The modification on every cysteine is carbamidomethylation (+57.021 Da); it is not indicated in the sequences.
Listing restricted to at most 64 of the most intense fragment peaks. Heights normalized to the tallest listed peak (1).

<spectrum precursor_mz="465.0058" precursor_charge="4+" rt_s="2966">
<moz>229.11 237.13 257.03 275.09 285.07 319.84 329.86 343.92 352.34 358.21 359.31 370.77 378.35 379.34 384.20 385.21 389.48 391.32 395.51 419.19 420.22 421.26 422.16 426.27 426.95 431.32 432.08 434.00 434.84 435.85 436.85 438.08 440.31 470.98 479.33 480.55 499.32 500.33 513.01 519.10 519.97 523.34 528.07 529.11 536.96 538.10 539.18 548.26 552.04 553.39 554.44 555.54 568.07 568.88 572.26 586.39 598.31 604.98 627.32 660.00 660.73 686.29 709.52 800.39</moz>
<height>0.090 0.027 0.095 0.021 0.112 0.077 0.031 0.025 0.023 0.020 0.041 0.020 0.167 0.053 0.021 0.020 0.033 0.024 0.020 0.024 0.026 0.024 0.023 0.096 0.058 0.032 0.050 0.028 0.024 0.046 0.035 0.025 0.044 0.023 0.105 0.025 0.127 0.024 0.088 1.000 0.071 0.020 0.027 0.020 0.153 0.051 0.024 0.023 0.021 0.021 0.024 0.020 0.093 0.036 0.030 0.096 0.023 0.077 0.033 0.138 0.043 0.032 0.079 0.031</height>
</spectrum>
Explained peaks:
* 499.32 = y4
* 627.32 = y5 +K
* 378.35 = y6^2 +K
* 479.33 = y8^2 +SD
* 536.96 = y9^2 +D
* 586.39 = y10^2 +V
* 660.00 = y11^2 +F
* 519.10 = y13^3 +HV
* 568.07 = y14^3 +F
* 686.29 = b5
* 285.07 = b2-H2O or y7-H2O^3
* 500.33 = y4 13C
Rank 1: [Acetyl]-LFHVFVDSDKKPQVR
Estimated confidence: 80%

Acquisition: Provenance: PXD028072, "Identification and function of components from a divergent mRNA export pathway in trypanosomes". Organism of origin: Trypanosoma cruzi Dm28c. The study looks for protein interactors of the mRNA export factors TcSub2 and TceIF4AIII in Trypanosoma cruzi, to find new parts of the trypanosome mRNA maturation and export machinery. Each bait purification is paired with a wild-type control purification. Recorded for this sample: strain: Dm28c; treatment: pull-down bait TcSub2. Proteins were subjected to digestion with trypsin. Instrument | LTQ Orbitrap XL ETD. Fragment m/z values are accurate only to about 0.5.